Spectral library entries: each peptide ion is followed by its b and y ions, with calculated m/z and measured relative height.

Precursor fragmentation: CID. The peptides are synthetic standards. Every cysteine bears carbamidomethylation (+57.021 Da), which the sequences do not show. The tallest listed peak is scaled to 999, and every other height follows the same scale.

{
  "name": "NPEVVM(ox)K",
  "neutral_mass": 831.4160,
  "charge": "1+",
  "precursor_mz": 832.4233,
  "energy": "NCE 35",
  "ms2": {"539.282": [999, "b5"], "440.214": [589, "b4"], "686.318": [569, "b6"], "393.217": [559, "y3"], "492.285": [539, "y4"], "718.380": [390, "y6"], "621.328": [280, "y5"], "341.146": [230, "b3"], "294.148": [180, "y2"]}
}

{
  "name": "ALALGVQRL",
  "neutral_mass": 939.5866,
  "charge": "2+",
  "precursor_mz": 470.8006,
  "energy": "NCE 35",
  "ms2": {"572.352": [999, "y5"], "405.253": [659, "b8^2+"], "256.166": [420, "b3"], "369.250": [360, "b4"], "756.473": [340, "y7"], "685.436": [300, "y6"], "378.740": [280, "y7^2+"], "416.262": [270, "y3"], "185.128": [210, "b2"], "515.330": [210, "y4"], "525.340": [190, "b6"], "426.271": [160, "b5"], "288.203": [120, "y2"], "653.398": [70, "b7"], "343.221": [40, "y6^2+"], "809.499": [40, "b8"], "435.282": [20, "y8^2+"]}
}

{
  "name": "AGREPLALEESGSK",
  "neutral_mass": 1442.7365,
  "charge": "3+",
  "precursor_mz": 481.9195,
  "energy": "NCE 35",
  "ms2": {"636.284": [999, "y6"], "375.187": [809, "y7^2+"], "404.737": [789, "b8^2+"], "695.383": [589, "b7"], "348.195": [470, "b7^2+"], "469.259": [460, "b9^2+"], "507.241": [450, "y5"], "749.368": [440, "y7"], "624.346": [370, "b6"], "312.677": [340, "b6^2+"], "410.706": [290, "y8^2+"], "820.405": [270, "y8"], "378.198": [150, "y4"], "533.780": [140, "b10^2+"], "808.468": [80, "b8"], "291.166": [70, "y3"], "649.323": [50, "b13^2+"], "318.645": [40, "y6^2+"], "414.210": [40, "b4"], "577.296": [40, "b11^2+"], "605.807": [40, "b12^2+"], "285.167": [30, "b3"], "256.135": [20, "b5^2+"], "511.262": [20, "b5"], "234.145": [10, "y2"], "515.774": [10, "y10^2+"], "658.346": [10, "y12^2+"]}
}

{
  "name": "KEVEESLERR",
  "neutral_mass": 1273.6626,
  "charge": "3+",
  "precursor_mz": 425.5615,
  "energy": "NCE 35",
  "ms2": {"573.347": [999, "y4"], "509.270": [791, "y8^2+"], "331.220": [416, "y2"], "166.114": [208, "y2^2+"], "395.214": [166, "y6^2+"], "408.211": [166, "b7^2+"], "460.263": [166, "y3"], "175.119": [83, "y1"], "550.783": [42, "b9^2+"]}
}

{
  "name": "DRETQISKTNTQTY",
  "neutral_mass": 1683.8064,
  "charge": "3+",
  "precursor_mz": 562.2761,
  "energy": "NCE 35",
  "ms2": {"752.374": [999, "b13^2+"], "701.850": [687, "b12^2+"], "502.226": [312, "b4"], "743.368": [291, "b6"], "283.129": [146, "y2"], "587.297": [104, "b10^2+"], "182.081": [83, "y1"], "530.275": [83, "b9^2+"], "630.284": [83, "b5"], "637.820": [83, "b11^2+"], "512.235": [62, "y4"], "372.188": [42, "b6^2+"], "415.704": [42, "b7^2+"], "479.751": [42, "b8^2+"], "830.400": [42, "b7"], "528.272": [21, "y9^2+"]}
}

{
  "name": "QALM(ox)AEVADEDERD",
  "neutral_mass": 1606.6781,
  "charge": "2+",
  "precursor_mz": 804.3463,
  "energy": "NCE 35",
  "ms2": {"849.322": [999, "y7"], "948.391": [567, "y8"], "778.285": [477, "y6"], "1148.470": [358, "y10"], "1077.433": [283, "y9"], "663.258": [209, "y5"], "419.188": [194, "y3"], "704.798": [194, "y12^2+"], "534.215": [164, "y4"], "737.828": [164, "b13^2+"], "759.371": [119, "b7"], "1295.506": [119, "y11"], "648.256": [89, "y11^2+"], "660.302": [75, "b6"], "1408.590": [75, "y12"], "830.408": [60, "b8"], "945.435": [60, "b9"], "1189.504": [60, "b11"], "290.146": [45, "y2"], "313.187": [45, "b3"], "1074.477": [45, "b10"], "460.222": [30, "b4"], "531.260": [30, "b5"], "740.317": [15, "y13^2+"], "1318.547": [15, "b12"]}
}

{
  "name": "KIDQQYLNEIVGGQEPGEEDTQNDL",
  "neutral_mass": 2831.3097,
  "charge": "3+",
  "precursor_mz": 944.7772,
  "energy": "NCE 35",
  "ms2": {"858.434": [999, "b15^2+"], "1117.464": [619, "y10"], "672.862": [400, "b11^2+"], "935.471": [350, "b17^2+"], "889.478": [320, "b7"], "1488.609": [290, "y14"], "1246.507": [270, "y11"], "1236.580": [240, "b22^2+"], "1132.563": [220, "b9"], "776.394": [180, "b6"], "999.992": [160, "b18^2+"], "1293.601": [140, "b23^2+"], "1344.716": [120, "b11"], "1351.115": [120, "b24^2+"], "1064.513": [110, "b19^2+"], "906.960": [100, "b16^2+"], "1172.551": [100, "b21^2+"], "1245.647": [100, "b10"], "566.785": [90, "b9^2+"], "613.330": [90, "b5"], "834.348": [90, "y7"], "1003.521": [90, "b8"], "1587.677": [80, "y15"], "705.305": [60, "y6"], "1122.027": [60, "b20^2+"], "1431.587": [60, "y13"], "485.272": [50, "b4"], "357.213": [40, "b3"], "361.172": [40, "y3"], "590.278": [40, "y5"], "701.372": [40, "b12^2+"], "1020.412": [40, "y9"], "1401.737": [30, "b12"], "502.264": [20, "b8^2+"], "963.390": [20, "y8"], "1374.566": [20, "y12"], "1715.860": [20, "b15"], "388.701": [10, "b6^2+"], "445.243": [10, "b7^2+"], "489.230": [10, "y4"], "1458.759": [10, "b13"]}
}

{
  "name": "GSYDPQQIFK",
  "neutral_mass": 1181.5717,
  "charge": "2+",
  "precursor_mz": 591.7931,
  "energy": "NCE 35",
  "ms2": {"760.435": [999, "y6"], "520.204": [879, "b5"], "875.462": [559, "y7"], "294.181": [519, "y2"], "889.405": [509, "b8"], "423.151": [500, "b4"], "407.265": [270, "y3"], "1036.473": [210, "b9"], "776.321": [190, "b7"], "380.721": [140, "y6^2+"], "535.324": [140, "y4"], "563.282": [120, "y9^2+"], "648.262": [90, "b6"], "1038.526": [60, "y8"], "308.124": [40, "b3"], "438.235": [30, "y7^2+"], "663.382": [30, "y5"], "332.195": [20, "y5^2+"]}
}

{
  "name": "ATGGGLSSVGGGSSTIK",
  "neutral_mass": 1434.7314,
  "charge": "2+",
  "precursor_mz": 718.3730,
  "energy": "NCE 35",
  "ms2": {"706.373": [999, "y8"], "979.505": [719, "y11"], "892.473": [410, "y10"], "805.441": [290, "y9"], "649.352": [240, "y7"], "632.331": [200, "y15^2+"], "457.241": [100, "b6"], "448.277": [80, "y4"], "592.330": [80, "y6"], "544.273": [60, "b7"], "1092.589": [60, "y12"], "535.309": [50, "y5"], "1149.611": [50, "y13"], "1289.633": [50, "b16"], "631.305": [40, "b8"], "682.854": [40, "y16^2+"], "730.373": [40, "b9"], "787.394": [40, "b10"], "1263.654": [40, "y15"], "361.245": [30, "y3"], "988.469": [30, "b13"], "260.197": [20, "y2"], "344.156": [20, "b5"], "603.820": [20, "y14^2+"], "1075.501": [20, "b14"], "1176.549": [20, "b15"], "1206.632": [20, "y14"], "844.416": [10, "b11"], "901.437": [10, "b12"]}
}

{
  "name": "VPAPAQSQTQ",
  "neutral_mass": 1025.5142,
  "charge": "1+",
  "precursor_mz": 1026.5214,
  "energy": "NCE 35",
  "ms2": {"759.363": [999, "y7"], "779.405": [240, "b8"], "880.452": [200, "b9"], "927.453": [200, "y9"], "830.400": [190, "y8"], "564.314": [160, "b6"], "651.346": [70, "b7"], "591.273": [60, "y5"], "662.310": [40, "y6"], "463.215": [20, "y4"], "376.183": [10, "y3"]}
}

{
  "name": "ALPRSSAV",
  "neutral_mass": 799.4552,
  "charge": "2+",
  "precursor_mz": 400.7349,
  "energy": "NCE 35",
  "ms2": {"616.341": [999, "y6"], "308.674": [899, "y6^2+"], "185.128": [310, "b2"], "683.383": [90, "b7"], "342.195": [40, "b7^2+"], "612.346": [30, "b6"], "189.123": [20, "y2"], "118.086": [10, "y1"], "438.282": [10, "b4"]}
}

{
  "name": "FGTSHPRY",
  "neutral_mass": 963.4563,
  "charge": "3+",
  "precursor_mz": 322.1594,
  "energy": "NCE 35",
  "ms2": {"409.201": [999, "y7^2+"], "380.690": [400, "y6^2+"], "435.235": [200, "y3"], "265.622": [140, "b5^2+"], "205.097": [90, "b2"], "218.121": [80, "y3^2+"], "286.651": [70, "y4^2+"], "330.167": [30, "y5^2+"], "392.198": [20, "b7^2+"], "182.081": [10, "y1"], "306.145": [10, "b3"], "314.148": [10, "b6^2+"], "530.236": [10, "b5"]}
}